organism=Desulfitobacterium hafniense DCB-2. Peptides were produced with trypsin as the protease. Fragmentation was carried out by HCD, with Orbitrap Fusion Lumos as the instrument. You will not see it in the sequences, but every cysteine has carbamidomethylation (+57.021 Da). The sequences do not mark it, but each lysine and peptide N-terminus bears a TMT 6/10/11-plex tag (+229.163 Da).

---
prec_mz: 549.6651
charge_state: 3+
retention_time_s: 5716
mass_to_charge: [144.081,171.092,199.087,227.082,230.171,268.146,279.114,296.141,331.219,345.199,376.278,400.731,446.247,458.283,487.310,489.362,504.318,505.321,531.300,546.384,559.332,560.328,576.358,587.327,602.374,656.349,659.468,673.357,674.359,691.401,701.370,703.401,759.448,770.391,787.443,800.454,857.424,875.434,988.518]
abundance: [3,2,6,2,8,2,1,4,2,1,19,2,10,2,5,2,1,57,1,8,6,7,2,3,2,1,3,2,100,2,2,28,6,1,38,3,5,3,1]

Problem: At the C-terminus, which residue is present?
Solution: K = lysine.

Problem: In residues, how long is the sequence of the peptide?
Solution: Residues: 11.

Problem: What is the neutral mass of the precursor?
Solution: It is 1645.973 Da, since (m/z − 1.00728) × 3 gives that value.

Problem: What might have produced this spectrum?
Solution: DLENSSLLGIK - near certain, 99%

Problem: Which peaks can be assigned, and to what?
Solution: 230.171 [whole tag]; 345.199 [b1]; 376.278 [y1]; 458.283 [b2]; 489.362 [y2]; 546.384 [y3]; 559.332 [a3]; 587.327 [b3]; 659.468 [y4]; 701.370 [b4]; 770.391 [b5-H2O]; 857.424 [b6-H2O]; 875.434 [b6]; 988.518 [b7]

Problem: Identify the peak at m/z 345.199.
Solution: Assignment for m/z 345.199: b1, i.e. the first residue (D), charge 1+.

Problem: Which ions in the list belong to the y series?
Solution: y1, y2, y3 and y4.

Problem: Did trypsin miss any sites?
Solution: No site was missed.

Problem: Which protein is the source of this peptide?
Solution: ATP-dependent helicase/deoxyribonuclease subunit B (addB, B8FXD8), residues 1061 to 1071.